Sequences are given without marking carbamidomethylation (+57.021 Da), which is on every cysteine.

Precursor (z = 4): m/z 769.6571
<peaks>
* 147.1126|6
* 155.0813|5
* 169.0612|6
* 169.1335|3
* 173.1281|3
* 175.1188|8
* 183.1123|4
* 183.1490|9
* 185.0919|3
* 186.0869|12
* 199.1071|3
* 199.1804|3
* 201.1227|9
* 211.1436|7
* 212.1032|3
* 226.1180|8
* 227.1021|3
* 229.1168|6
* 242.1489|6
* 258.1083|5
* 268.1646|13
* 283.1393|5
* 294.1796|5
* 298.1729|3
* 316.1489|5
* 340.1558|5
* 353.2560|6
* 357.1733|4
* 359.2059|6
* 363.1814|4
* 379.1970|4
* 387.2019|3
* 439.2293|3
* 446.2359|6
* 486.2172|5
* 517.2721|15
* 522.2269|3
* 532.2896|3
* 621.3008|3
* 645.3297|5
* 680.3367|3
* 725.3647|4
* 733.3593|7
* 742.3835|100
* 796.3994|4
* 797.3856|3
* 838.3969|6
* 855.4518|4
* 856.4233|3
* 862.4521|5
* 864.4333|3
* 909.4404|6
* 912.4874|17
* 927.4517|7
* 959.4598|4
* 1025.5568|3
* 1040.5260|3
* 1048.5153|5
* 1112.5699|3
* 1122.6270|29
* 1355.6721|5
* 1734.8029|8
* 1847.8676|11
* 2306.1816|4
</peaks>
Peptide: GPGQVSTAASALSLDLQEVEPLGLPQASPSR
Certainty: 99%
Not ruled out: none in contention
Chemical formula: C132H219N37O47
Theoretical neutral mass: 3074.5884 Da
Share of listed intensity explained: 75%
Bonds covered: 15 of 30
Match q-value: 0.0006
Precursor neutral mass: 3074.599 Da
Residues the ladder does not order: G1-P2, Q4-V5, S6-S10, S13-D15, L16-E20, P21-L22, G23-L24, P29-S30
Explained peaks:
m/z 742.3835: y7
m/z 1122.6270: y11
m/z 912.4874: y9
m/z 517.2721: y5
m/z 268.1646: int PLG
m/z 186.0869: int GQ
m/z 183.1490: int PL-CO
m/z 201.1227: int LS
m/z 175.1188: y1
m/z 226.1180: int PQ
m/z 211.1436: int PL
m/z 927.4517: b11
m/z 909.4404: b11-H2O
m/z 838.3969: b10-H2O
m/z 446.2359: y4
m/z 242.1489: int LQ
m/z 229.1168: int LD
m/z 359.2059: y3
m/z 1355.6721: b15
m/z 486.2172: int DLQE
m/z 316.1489: int SLD
m/z 645.3297: y6
m/z 155.0813: b2
m/z 283.1393: int PGQ
m/z 258.1083: int QE
m/z 357.1733: int DLQ
m/z 183.1123: int LS-H2O
m/z 363.1814: y7-NH3++
m/z 725.3647: y7-NH3
m/z 680.3367: b8-H2O
m/z 185.0919: int SP
m/z 227.1021: int EP
m/z 173.1281: int LS-CO
m/z 856.4233: b10
m/z 1040.5260: b12
m/z 199.1071: int EP-CO
m/z 439.2293: b5
m/z 212.1032: b3

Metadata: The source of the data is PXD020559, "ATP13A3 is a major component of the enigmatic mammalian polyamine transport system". The sample was obtained from Cricetulus griseus. Peptides were produced with trypsin as the protease. Instrument of acquisition: Q Exactive HF. Fragments with a clear isotope pattern were recalculated as singly charged ions.